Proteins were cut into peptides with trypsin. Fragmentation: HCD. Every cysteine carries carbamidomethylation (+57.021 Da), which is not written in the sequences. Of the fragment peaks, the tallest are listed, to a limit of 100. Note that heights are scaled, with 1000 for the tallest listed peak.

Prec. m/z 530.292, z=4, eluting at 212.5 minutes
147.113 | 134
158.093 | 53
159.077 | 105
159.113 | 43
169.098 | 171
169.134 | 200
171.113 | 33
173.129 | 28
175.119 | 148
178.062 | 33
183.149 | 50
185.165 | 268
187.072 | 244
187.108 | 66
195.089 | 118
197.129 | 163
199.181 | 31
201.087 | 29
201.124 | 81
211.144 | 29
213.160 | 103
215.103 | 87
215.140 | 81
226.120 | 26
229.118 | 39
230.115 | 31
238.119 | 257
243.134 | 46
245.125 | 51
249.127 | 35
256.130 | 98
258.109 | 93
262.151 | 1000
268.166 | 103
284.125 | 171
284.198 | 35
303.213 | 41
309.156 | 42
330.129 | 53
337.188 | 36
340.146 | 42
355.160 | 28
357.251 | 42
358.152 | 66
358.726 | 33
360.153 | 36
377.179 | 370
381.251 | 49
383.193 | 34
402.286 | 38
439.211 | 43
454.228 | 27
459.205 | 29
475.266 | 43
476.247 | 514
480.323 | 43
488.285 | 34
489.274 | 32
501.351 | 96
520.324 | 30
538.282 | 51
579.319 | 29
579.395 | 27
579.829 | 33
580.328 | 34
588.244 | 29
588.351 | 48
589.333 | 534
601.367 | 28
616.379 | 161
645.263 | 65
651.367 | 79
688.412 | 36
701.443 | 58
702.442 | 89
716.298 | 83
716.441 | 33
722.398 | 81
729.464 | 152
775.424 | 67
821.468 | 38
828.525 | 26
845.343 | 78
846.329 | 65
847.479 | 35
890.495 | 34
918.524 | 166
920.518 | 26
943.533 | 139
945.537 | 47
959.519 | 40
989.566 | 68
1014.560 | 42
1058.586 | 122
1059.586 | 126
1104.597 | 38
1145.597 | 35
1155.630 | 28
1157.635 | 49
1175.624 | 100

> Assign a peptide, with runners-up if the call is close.
ADAPVALVVHMAPASVLVDSR [99%]

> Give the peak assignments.
175.119	y1
262.151	y2
377.179	y3
476.247	y4
589.333	y5
775.424	y7
943.533	y9
1014.560	y10
1145.597	y11
187.072	b2
258.109	b3
355.160	b4
454.228	b5
1104.597	b11
1175.624	b12
158.093	y1-NH3
245.125	y2-NH3
360.153	y3-NH3
579.319	b12-H2O^2
159.077	a2
230.115	a3
159.113	internal SV-CO
169.098	internal AP
169.134	internal PV-CO
171.113	internal VA
185.165	internal LV-CO
187.108	internal SV
197.129	internal PV
213.160	internal LV
215.103	internal VD
238.119	internal PAS-H2O
256.130	internal PAS
268.166	internal APV
284.125	internal DAP
284.198	internal VAL
340.146	internal HMA
381.251	internal PVAL
383.193	internal DAPV
439.211	internal VHMA
480.323	internal PVALV

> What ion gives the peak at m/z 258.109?
The ion at m/z 258.109 is b3, corresponding to the first 3 residues (ADA), charge 1+.

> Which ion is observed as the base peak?
m/z: 262.151 | Ion: y2 | Description: the last 2 residues (SR), charge 1+